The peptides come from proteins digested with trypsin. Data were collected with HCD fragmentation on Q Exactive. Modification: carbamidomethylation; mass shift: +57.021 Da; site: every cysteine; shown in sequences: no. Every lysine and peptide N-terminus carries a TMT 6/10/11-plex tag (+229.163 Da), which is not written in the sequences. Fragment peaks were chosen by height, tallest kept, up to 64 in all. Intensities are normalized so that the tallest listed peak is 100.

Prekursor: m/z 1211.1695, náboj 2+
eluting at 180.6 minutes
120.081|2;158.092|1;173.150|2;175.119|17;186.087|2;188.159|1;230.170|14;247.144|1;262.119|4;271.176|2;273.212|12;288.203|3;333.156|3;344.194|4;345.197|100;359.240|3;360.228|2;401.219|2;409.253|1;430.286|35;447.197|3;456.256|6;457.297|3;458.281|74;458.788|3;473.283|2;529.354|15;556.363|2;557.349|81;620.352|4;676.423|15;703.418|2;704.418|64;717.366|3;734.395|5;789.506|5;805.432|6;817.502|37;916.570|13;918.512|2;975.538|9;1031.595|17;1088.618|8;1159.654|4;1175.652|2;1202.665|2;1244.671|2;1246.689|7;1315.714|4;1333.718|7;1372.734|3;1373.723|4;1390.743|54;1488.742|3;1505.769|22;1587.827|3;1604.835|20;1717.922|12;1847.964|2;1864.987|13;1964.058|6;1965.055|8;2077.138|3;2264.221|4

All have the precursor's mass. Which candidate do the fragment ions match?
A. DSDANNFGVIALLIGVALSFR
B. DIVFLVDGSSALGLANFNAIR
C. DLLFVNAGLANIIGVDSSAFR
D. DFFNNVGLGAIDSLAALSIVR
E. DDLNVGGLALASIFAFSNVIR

DIVFLVDGSSALGLANFNAIR (B). Matches (b and y ions) = 3 for A, 28 for B, 7 for C, 3 for D and 4 for E.

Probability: 0.99
Marked peaks: 120.081 = immonium F | 158.092 = y1-NH3 | 175.119 = y1 | 186.087 = int(AN) | 230.170 = intact tag | 247.144 = int(VF) | 262.119 = int(NF) | 271.176 = y2-NH3 | 288.203 = y2 | 333.156 = int(ANF) | 345.197 = b1 | 359.240 = y3 | 360.228 = int(IVF) | 430.286 = a2 | 447.197 = int(ANFN) | 456.256 = y4-NH3 | 458.281 = b2 | 473.283 = y4 | 529.354 = a3 | 557.349 = b3 | 620.352 = y5 | 676.423 = a4 | 704.418 = b4 | 717.366 = y6-NH3 | 734.395 = y6 | 789.506 = a5 | 805.432 = y7 | 817.502 = b5 | 916.570 = b6 | 918.512 = y8 | 975.538 = y9 | 1031.595 = b7 | 1088.618 = b8 | 1159.654 = y11 | 1175.652 = b9 | 1202.665 = prec-NH3^2 | 1244.671 = b10-H2O | 1246.689 = y12 | 1315.714 = b11-H2O | 1333.718 = b11 | 1372.734 = y14-H2O | 1373.723 = y14-NH3 | 1390.743 = y14 | 1488.742 = y15-NH3 | 1505.769 = y15 | 1604.835 = y16 | 1717.922 = y17 | 1847.964 = y18-NH3 | 1864.987 = y18 | 1964.058 = y19 | 1965.055 = y19 isotope | 2077.138 = y20